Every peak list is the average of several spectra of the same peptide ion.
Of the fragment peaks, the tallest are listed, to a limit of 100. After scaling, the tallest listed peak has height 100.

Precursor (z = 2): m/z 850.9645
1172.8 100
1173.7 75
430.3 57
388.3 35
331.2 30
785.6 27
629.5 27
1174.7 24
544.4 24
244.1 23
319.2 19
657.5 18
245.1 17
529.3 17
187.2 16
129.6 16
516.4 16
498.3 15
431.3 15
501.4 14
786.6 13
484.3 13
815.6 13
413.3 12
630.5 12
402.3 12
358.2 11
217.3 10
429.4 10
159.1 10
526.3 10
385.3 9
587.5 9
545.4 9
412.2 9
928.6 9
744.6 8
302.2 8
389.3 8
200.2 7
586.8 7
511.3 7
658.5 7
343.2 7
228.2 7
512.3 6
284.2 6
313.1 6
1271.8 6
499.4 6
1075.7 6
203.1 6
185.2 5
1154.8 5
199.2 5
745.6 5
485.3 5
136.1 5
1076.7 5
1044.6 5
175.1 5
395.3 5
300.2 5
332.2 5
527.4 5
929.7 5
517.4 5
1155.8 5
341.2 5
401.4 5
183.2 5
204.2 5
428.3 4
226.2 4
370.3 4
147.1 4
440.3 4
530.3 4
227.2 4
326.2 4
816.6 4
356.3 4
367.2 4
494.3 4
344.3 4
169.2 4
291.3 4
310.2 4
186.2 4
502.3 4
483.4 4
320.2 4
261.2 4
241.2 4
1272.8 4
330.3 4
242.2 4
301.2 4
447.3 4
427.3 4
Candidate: VSDQVPFLADLKPSGK
Confidence in the match: confident
PTMs: none
Intensity explained: 54%
Bond coverage: 14 of 15
Fragment assignments: 147.1 [y1]; 204.2 [y2]; 291.3 [y3]; 388.3 [y4]; 516.4 [y5]; 629.5 [y6]; 744.6 [y7]; 815.6 [y8]; 928.6 [y9]; 1075.7 [y10]; 1172.8 [y11]; 1271.8 [y12]; 187.2 [b2]; 302.2 [b3]; 430.3 [b4]; 529.3 [b5]; 657.5 [b12 2+]; 370.3 [y4-H2O]; 498.3 [y5-H2O]; 1154.8 [y11-H2O]; 169.2 [b2-H2O]; 284.2 [b3-H2O]; 412.2 [b4-H2O]; 413.3 [b4-NH3]; 511.3 [b5-H2O]; 159.1 [a2]; 402.3 [a4]; 501.4 [a5]; 1044.6 [a10]; 389.3 [y4 isotope]; 431.3 [b4 isotope]; 517.4 [y5 isotope]; 530.3 [b5 isotope]; 630.5 [y6 isotope]; 816.6 [y8 isotope]; 1155.8 [y11-H2O isotope]; 1173.7 [y11 isotope]; 1272.8 [y12 isotope]

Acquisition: The sample derives from Zea mays. The method of fragmentation was HCD. MS2 resolution: low (0.5 m/z tolerance).